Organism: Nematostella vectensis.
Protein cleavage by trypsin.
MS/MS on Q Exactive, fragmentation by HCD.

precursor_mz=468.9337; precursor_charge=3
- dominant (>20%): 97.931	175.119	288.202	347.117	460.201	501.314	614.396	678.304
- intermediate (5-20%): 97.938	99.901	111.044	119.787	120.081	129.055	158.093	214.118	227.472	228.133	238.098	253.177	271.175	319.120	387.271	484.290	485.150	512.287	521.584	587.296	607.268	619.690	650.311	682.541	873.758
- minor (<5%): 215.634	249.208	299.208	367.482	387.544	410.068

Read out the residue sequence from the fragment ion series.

Given a precursor m/z of 468.9337 and a charge of 3+, the neutral mass equals 1403.779 Da.

From a start of water plus a proton (19.018), the y ions read from the C-terminal end:
y1 175.119: +156.101 = R
y2 288.202: +113.083 = L/I
y3 387.271: +99.069 = V
y4 501.314: +114.043 = N
y5 614.396: +113.082 = L/I
Remaining mass between the last y ion and MH+: 790.39 = an unassigned stretch

b ions: N-terminus first, starting mass one proton (1.007):
b2 347.117: +346.110 = a gap (could be C(+57.02) + W, in either order)
b3 460.201: +113.084 = L/I
b4 607.268: +147.067 = F
b5 678.304: +71.036 = A

Between the cleavages of b 678.304 and y 614.396, by the precursor mass: 113.09 = L/I

That gives [gap 346.110]LFALLNVLR; these steps do not settle the rest. Any L could be I.

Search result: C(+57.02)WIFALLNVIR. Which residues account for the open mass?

346.110: C(+57.02)W, 346.110 by calculation
Its calculated mass is 1403.775 Da, and the precursor gives 1403.779.

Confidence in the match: 99%
Labelled peaks:
120.081	immonium F
158.093	y1-NH3
175.119	y1
214.118	internal NV
228.133	internal LN
271.175	y2-NH3
288.202	y2
319.120	a2
347.117	b2
387.271	y3
460.201	b3
484.290	y4-NH3
501.314	y4
607.268	b4
614.396	y5
650.311	a5
678.304	b5